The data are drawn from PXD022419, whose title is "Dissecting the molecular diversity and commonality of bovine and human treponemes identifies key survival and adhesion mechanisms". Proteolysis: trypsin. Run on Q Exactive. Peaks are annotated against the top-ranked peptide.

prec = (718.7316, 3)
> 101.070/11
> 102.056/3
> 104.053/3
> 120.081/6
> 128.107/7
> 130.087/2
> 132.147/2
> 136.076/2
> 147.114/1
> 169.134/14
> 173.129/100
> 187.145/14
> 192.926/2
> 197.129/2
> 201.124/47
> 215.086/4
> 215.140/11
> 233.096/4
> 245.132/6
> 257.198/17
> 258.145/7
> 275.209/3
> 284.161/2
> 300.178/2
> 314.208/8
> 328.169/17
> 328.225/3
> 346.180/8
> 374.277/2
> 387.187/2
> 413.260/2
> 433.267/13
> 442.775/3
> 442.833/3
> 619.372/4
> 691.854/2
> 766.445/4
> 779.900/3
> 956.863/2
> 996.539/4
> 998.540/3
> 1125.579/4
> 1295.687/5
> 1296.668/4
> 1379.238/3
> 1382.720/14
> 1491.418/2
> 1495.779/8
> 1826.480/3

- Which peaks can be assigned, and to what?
  173.129: a2, 201.124: b2, 257.198: y2-H2O, 328.169: int(LMT-H2O), 1382.720: y13, 187.145: int(TI-CO), 215.140: int(TI), 314.208: b3, 346.180: int(LMT), 258.145: int(LSG), 120.081: Imm-F, 245.132: int(LM), 1295.687: y12, 233.096: int(MT), 215.086: int(MT-H2O), 619.372: y6, 1125.579: y10, 996.539: y9, 766.445: y7, 102.056: Imm-E, 328.225: int(TIL), 275.209: y2, 104.053: Imm-M, 387.187: int(SGLE), 197.129: int(TI-H2O), 130.087: y1-NH3, 374.277: y3, 147.114: y1

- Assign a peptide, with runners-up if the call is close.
  TVLMTILSGLETEFSGTVKK 99%

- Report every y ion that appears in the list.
  y1, y2, y3, y6, y7, y9, y10, y12 and y13.